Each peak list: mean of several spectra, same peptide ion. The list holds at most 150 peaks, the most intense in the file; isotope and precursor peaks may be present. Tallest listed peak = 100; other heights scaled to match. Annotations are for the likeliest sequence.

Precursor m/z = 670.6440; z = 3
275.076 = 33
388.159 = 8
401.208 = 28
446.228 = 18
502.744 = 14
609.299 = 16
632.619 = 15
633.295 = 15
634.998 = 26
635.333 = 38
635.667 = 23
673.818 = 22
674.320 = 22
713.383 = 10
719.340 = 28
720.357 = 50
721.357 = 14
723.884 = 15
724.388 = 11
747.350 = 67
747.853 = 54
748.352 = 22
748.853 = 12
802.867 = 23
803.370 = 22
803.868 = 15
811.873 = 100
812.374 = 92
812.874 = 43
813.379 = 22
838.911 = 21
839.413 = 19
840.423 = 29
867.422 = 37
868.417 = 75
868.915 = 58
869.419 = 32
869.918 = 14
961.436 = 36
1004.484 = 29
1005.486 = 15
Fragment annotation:
* 811.873 = y13(2+)
* 812.374 = y13(2+) M+1
* 868.417 = y14(2+)
* 747.350 = y12(2+)
* 868.915 = y14(2+) M+1
* 747.853 = y12(2+) M+1
* 720.357 = y6
* 812.874 = y13(2+) M+2
* 867.422 = y7
* 275.076 = b3
* 869.419 = y14(2+) M+2
* 1004.484 = y8
* 401.208 = y3
* 802.867 = y13-18(2+)
* 803.370 = y13-18(2+) M+1
* 674.320 = y11(2+) M+1
* 813.379 = y13(2+) M+3
* 673.818 = y11(2+)
* 748.352 = y12(2+) M+2
* 609.299 = y10(2+)
* 632.619 = y15(3+)
* 803.868 = y13-18(2+) M+2
* 1005.486 = y8 M+1
* 721.357 = y6 M+1
* 869.918 = y14(2+) M+3
* 502.744 = y8(2+)
* 748.853 = y12(2+) M+3
* 388.159 = b4
Putative peptide: GGC(cam)IEFENVHFGYVPER
P(correct): 0.99
PTMs: carbamidomethylation on C3
Chemical formula: C90H128N24O27S
Calculated mass: 2008.9101 Da
Intensity explained: 77%
Bonds covered: 10 of 16
Residues the ladder does not order: N8-V9, G12-V14, P15-R17

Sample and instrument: The sample was taken from Zea mays. Fragmentation by CID.